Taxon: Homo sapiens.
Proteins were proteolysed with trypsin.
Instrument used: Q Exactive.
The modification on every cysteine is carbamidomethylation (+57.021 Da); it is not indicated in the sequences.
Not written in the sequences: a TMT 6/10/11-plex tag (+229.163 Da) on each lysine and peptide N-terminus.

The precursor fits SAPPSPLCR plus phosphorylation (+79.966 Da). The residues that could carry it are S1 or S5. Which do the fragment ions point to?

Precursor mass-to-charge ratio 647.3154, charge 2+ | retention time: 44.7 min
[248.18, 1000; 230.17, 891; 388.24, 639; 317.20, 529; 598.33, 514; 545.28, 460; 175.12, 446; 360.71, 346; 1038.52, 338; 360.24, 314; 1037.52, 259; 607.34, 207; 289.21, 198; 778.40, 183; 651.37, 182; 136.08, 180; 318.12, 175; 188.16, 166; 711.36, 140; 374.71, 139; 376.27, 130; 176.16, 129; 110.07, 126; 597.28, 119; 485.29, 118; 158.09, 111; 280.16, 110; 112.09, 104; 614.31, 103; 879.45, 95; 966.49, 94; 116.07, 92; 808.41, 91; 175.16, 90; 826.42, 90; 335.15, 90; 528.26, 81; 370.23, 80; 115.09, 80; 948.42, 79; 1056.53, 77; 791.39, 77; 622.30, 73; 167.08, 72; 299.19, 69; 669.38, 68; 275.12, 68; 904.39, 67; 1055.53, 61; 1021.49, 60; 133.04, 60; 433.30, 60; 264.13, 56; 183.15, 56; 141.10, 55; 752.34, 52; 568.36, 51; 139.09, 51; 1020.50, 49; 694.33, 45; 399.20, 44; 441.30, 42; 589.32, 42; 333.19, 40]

The modified site is S5, giving SAPPS(+79.97)PLCR. For b(1) at 317.20, b(2) at 388.24 and b(3) at 485.29, S5 gives a match and placement on S1 gives none.

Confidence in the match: 99%
Assignments: tag ion = 230.17, b(2) = 388.24, b(1) = 317.20, prec-H3PO4^2+ = 598.33, y(4) = 545.28, y(1) = 175.12, a(2) = 360.24, a(1) = 289.21, b(5)-H3PO4 = 651.37, y(2)-NH3 = 318.12, y(6)-H3PO4 = 711.36, b(3) = 485.29, y(1)-NH3 = 158.09, immonium R-NH3 = 112.09, y(5)-H3PO4 = 614.31, y(8)-H3PO4 = 879.45, y(7)-H3PO4 = 808.41, y(2) = 335.15, y(4)-NH3 = 528.26, b(2)-H2O = 370.23, immonium C(cam) = 133.04